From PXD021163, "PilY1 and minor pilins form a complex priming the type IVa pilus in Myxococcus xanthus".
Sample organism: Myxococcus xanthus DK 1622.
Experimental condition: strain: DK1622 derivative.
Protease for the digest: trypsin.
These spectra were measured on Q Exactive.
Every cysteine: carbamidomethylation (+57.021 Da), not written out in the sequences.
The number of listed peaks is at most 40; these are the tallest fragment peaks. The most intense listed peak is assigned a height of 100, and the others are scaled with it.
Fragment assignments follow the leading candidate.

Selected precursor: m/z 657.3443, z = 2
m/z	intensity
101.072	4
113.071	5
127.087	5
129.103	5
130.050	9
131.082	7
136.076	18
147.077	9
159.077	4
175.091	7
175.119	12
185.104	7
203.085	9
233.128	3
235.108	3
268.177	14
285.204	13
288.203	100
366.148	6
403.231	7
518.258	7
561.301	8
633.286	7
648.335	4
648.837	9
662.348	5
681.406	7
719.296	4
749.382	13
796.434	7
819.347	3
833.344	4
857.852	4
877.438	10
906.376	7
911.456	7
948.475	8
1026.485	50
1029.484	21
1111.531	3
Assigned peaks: 288.203 -> y2+, 1026.485 -> b9+, 1029.484 -> y9+, 268.177 -> b2-NH3+, 285.204 -> b2+, 175.119 -> y1+, 648.837 -> p-NH3++, 518.258 -> y4+, 403.231 -> y3+, 681.406 -> b6+, 796.434 -> b7+, 911.456 -> b8+, 633.286 -> y5+, 366.148 -> y6-NH3++, 648.335 -> p-H2O++
Proposed sequence: KRPALDDDDLR (99%)
Monoisotopic mass: 1312.6735 Da
Precursor error: +0.4 ppm
Bond coverage: 6 of 10
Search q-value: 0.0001
Taxon: Myxococcus xanthus
Precursor neutral mass: 1312.674 Da
Order not fixed by the main ion series: K1-R2, P3-D6